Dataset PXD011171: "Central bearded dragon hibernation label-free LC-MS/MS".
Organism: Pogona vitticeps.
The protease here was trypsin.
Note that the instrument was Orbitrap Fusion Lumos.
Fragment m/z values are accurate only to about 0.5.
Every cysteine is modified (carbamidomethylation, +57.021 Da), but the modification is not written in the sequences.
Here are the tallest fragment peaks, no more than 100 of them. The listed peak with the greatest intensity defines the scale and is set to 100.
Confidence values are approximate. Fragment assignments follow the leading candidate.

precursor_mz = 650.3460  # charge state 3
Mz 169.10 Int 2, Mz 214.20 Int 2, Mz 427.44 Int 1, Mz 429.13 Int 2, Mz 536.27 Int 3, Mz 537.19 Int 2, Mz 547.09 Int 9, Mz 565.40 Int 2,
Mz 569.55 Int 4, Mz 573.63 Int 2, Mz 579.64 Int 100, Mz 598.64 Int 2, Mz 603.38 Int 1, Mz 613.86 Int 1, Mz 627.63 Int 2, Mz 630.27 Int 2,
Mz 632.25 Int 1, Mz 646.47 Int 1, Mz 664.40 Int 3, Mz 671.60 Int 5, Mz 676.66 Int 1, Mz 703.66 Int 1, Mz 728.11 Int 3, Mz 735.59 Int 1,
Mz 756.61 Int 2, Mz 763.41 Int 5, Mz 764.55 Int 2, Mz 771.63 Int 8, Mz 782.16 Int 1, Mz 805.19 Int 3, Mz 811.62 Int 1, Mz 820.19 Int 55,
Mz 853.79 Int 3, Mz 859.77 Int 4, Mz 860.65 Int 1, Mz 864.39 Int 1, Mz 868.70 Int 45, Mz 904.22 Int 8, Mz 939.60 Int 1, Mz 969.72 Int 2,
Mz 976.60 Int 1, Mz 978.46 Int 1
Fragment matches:
- 671.60: y12++
- 728.11: y13++
- 771.63: y14++
- 820.19: y15++
- 547.09: y15+++
- 868.70: y16++
- 579.64: y16+++
- 904.22: y17++
- 214.20: b3
ID: AAAPPSLSSFRASYSAPLR, probability 0.99
Chemical formula: C87H137N25O26 | Matched intensity: 79% | Cleavages seen: 6 of 18 | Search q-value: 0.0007 | Protein match: Desmin (DES, A0A6J0THG0) | Position in protein: 53-71 | Neutral mass: 1948.016 Da | Order not shown by the fragments: S8-R19